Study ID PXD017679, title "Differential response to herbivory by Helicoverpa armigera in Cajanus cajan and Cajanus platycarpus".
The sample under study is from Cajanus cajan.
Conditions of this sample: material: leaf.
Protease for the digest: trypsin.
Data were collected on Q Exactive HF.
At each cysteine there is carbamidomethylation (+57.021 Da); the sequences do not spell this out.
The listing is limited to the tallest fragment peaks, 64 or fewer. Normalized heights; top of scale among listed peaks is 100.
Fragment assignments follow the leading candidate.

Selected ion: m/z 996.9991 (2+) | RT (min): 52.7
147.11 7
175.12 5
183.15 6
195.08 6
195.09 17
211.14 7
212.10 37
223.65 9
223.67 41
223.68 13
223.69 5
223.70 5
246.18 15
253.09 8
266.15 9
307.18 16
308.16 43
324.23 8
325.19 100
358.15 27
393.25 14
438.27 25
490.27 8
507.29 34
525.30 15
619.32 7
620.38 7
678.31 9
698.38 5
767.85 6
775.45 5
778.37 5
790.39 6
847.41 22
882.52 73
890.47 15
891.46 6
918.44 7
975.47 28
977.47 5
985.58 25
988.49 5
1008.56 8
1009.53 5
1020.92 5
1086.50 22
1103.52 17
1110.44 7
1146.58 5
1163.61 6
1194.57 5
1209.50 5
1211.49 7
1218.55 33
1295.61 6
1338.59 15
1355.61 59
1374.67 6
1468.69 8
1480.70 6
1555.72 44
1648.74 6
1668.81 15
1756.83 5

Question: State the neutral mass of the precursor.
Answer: 1991.984 Da, obtained as 2 × (m/z − 1.00728).

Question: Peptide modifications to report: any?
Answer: Modifications to report: none.

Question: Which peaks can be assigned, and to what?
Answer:
mz,ion
147.11,y1 +K
246.18,y2 +V
619.32,y5 +CNV
790.39,y7 +GN
847.41,y8 +G
918.44,y9 +A
975.47,y10 +G
1103.52,y11 +Q
1218.55,y12 +D
1355.61,y13 +H
678.31,y13^2
1468.69,y14 +I
1555.72,y15 +S
778.37,y15^2
1668.81,y16 +I
212.10,b2 +NP
325.19,b3 +I
438.27,b4 +I
525.30,b5 +S
775.45,b7 +IH
890.47,b8 +D
1146.58,b11 +QGA
1374.67,b14 +GGN
767.85,b15^2 +C
1648.74,b16 +N
1086.50,y11-17
1338.59,y13-17
195.08,b2-17
307.18,b3-18
308.16,b3-17
507.29,b5-18
620.38,b6-18
988.49,parent-17^2
183.15,PI-28 internal
211.14,PI internal
253.09,HD internal
324.23,PII internal

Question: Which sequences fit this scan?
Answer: NPIISIHDQGAGGNCNVVK
Confidence: firm

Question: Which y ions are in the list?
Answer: y1, y2, y5, y7, y8, y9, y10, y11, y12, y13, y14, y15 and y16.

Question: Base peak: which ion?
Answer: The peak at m/z 325.19 is b3: the first 3 residues (NPI), charge 1+.

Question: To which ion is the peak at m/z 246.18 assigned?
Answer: m/z 246.18 = y2; the last 2 residues (VK), charge 1+.